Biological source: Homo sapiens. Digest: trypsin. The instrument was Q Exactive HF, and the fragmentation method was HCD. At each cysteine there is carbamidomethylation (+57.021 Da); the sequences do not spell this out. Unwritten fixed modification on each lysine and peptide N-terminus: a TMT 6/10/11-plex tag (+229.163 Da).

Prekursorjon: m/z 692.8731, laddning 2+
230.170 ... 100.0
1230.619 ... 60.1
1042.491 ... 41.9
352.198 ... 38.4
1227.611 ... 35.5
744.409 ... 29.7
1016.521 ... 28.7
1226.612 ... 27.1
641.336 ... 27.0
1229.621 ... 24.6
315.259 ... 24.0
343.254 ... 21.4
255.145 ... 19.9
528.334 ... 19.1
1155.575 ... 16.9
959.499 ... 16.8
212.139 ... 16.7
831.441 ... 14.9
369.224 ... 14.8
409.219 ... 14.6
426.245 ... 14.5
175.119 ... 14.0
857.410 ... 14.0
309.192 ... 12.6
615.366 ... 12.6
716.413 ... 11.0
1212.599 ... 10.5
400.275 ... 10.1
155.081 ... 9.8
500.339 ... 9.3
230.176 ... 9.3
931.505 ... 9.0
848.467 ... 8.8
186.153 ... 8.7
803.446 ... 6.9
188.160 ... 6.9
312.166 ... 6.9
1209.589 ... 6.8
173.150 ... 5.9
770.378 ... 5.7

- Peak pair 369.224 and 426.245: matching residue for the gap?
  The two peaks differ by 57.021; this matches glycine (G), residue mass 57.021.

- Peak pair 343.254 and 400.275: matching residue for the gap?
  With a residue mass of 57.021, glycine (G) matches the gap of 57.021.

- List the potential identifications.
  1. LGQSESQGPPR	0.99

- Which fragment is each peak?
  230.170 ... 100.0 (whole tag)
1230.619 ... 60.1 (unassigned)
1042.491 ... 41.9 (y10)
352.198 ... 38.4 (y3-NH3)
1227.611 ... 35.5 (unassigned)
744.409 ... 29.7 (b5)
1016.521 ... 28.7 (b8)
1226.612 ... 27.1 (unassigned)
641.336 ... 27.0 (y6)
1229.621 ... 24.6 (unassigned)
315.259 ... 24.0 (a1)
343.254 ... 21.4 (b1)
255.145 ... 19.9 (y2-NH3)
528.334 ... 19.1 (b3)
1155.575 ... 16.9 (unassigned)
959.499 ... 16.8 (b7)
212.139 ... 16.7 (unassigned)
831.441 ... 14.9 (b6)
369.224 ... 14.8 (y3)
409.219 ... 14.6 (y4-NH3)
426.245 ... 14.5 (y4)
175.119 ... 14.0 (y1)
857.410 ... 14.0 (y8)
309.192 ... 12.6 (unassigned)
615.366 ... 12.6 (b4)
716.413 ... 11.0 (a5)
1212.599 ... 10.5 (unassigned)
400.275 ... 10.1 (b2)
155.081 ... 9.8 (int(GP))
500.339 ... 9.3 (a3)
230.176 ... 9.3 (unassigned)
931.505 ... 9.0 (a7)
848.467 ... 8.8 (unassigned)
186.153 ... 8.7 (unassigned)
803.446 ... 6.9 (a6)
188.160 ... 6.9 (unassigned)
312.166 ... 6.9 (y6-H2O++)
1209.589 ... 6.8 (unassigned)
173.150 ... 5.9 (unassigned)
770.378 ... 5.7 (y7)

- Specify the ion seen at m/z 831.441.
  The annotation at m/z 831.441 is b6, which stands for the first 6 residues (LGQSES), charge 1+.

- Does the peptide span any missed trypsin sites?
  It has none.

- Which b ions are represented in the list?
  b1, b2, b3, b4, b5, b6, b7 and b8.

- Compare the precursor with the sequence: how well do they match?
  m/z (calc) = 692.8727; error = +0.5 ppm.